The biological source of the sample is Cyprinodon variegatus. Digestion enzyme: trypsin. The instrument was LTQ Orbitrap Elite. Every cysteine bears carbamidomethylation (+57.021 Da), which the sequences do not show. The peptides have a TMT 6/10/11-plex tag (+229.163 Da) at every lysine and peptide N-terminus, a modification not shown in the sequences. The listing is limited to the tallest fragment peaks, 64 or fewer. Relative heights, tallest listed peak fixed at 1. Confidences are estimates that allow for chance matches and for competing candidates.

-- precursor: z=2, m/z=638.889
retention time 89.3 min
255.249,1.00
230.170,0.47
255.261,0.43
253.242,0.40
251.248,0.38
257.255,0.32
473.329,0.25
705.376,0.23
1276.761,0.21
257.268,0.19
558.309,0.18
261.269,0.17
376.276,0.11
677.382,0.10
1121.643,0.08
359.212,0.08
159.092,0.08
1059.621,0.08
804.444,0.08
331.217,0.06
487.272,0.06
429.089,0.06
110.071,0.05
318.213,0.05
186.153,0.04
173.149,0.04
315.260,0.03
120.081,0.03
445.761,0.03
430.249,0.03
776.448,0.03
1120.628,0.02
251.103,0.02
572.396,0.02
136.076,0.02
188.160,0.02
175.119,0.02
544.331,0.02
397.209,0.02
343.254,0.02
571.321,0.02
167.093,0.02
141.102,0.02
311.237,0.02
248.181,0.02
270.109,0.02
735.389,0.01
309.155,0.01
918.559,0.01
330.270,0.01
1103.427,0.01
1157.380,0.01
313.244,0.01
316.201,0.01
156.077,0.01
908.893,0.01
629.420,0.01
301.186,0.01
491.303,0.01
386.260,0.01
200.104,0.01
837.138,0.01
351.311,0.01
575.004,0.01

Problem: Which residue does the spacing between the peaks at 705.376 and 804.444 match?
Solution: The match is valine (V): gap 99.068, residue mass 99.068.

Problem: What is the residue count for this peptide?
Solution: It contains 8 residues.

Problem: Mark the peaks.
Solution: 376.276 is y(1) +K | 473.329 is y(2) +P | 572.396 is y(3) +V | 918.559 is y(7) | 359.212 is b(1) +E | 430.249 is b(2) +A | 487.272 is b(3) +G | 558.309 is b(4) +A | 705.376 is b(5) +F | 804.444 is b(6) +V | 331.217 is a(1) | 677.382 is a(5) | 776.448 is a(6) | 1276.761 is parent | 120.081 is imm. F | 230.170 is intact tag

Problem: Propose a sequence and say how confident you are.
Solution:
1. EAGAFVPK, 99%

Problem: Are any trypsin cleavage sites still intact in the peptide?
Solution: No, none.

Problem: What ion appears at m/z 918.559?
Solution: That peak, m/z 918.559, is y(7): the last 7 residues (AGAFVPK), charge 1+.